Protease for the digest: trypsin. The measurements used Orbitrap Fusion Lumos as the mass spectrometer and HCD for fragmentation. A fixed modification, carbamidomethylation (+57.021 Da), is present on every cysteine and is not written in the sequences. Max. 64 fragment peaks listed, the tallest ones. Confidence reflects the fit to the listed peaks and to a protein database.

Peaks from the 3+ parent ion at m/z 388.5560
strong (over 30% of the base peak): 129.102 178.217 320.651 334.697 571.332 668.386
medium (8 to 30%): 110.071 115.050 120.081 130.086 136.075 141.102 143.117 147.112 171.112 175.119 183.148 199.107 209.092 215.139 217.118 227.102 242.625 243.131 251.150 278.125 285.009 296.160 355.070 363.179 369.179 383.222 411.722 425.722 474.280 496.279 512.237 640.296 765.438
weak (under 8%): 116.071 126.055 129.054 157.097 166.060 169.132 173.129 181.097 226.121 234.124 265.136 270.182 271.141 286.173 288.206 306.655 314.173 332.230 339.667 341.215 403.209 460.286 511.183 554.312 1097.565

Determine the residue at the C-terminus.
R, arginine.

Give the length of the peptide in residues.
Residue count: 10.

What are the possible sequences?
VGLEPPPGK[GG]R
Assignment confidence: 0.99

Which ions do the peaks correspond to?
129.102 = a2, 157.097 = b2, 175.119 = y1, 270.182 = b3, 286.173 = y4^2, 334.697 = y5^2, 383.222 = y6^2, 474.280 = y3, 496.279 = b5, 571.332 = y4, 668.386 = y5, 765.438 = y6

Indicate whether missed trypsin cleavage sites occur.
No missed sites.